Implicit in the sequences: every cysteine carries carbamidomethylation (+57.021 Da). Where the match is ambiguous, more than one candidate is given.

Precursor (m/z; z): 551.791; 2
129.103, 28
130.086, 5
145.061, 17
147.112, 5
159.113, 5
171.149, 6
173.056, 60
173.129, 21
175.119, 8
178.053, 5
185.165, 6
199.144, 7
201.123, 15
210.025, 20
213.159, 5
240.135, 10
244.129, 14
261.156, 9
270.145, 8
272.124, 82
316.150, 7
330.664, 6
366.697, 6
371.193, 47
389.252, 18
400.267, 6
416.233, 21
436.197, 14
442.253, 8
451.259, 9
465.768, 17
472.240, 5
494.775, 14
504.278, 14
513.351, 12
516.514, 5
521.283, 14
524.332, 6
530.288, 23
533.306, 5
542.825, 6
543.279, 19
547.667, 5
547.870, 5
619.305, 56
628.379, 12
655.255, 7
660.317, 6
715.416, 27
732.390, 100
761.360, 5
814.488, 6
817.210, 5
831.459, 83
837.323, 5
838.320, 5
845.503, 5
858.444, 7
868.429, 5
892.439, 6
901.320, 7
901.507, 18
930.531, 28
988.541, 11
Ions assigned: 147.112 (y1 +K) | 261.156 (y2 +N) | 389.252 (y3 +K) | 504.278 (y4 +D) | 619.305 (y5 +D) | 732.390 (y6 +I) | 366.697 (y6²⁺) | 831.459 (y7 +V) | 416.233 (y7²⁺) | 930.531 (y8 +V) | 465.768 (y8²⁺) | 173.056 (b1 +[Carbamyl]-E) | 272.124 (b2 +V) | 371.193 (b3 +V) | 129.103 (y1-H2O) | 130.086 (y1-NH3) | 145.061 (a1) | 244.129 (a2) | 543.279 (precursor-NH3²⁺) | 171.149 (internal-VV-CO) | 185.165 (internal-VI-CO) | 199.144 (internal-VV) | 213.159 (internal-VI) | 472.240 (internal-IDDK)
Candidates, best first:
- [Carbamyl]-EVVIDDKNK (0.90)
Mods: carbamylation on the N-terminus
Calculated monoisotopic mass: 1101.5666 Da
Share of listed intensity explained: 64%
Cleavages seen: 8 of 8
Neutral mass: 1101.567 Da
Residues the ladder does not order: none

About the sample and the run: This sample is of Dehalococcoides mccartyi CBDB1 origin. The study examines how the proteome and the lysine acetylome of the organohalide-respiring bacterium Dehalococcoides mccartyi strain CBDB1 change across growth phases when it grows on 1,2,3-trichlorobenzene. Triplicate cultures were harvested in exponential and stationary phase. A second experiment also covered the inoculum and a control culture without electron acceptor, alongside transcript quantification of reductive dehalogenase genes. Experimental condition: strain: CBDB1; material: cells; medium: carbonate-buffered synthetic medium with acetate, hydrogen and 1,2,3-trichlorobenzene. Enzyme: trypsin.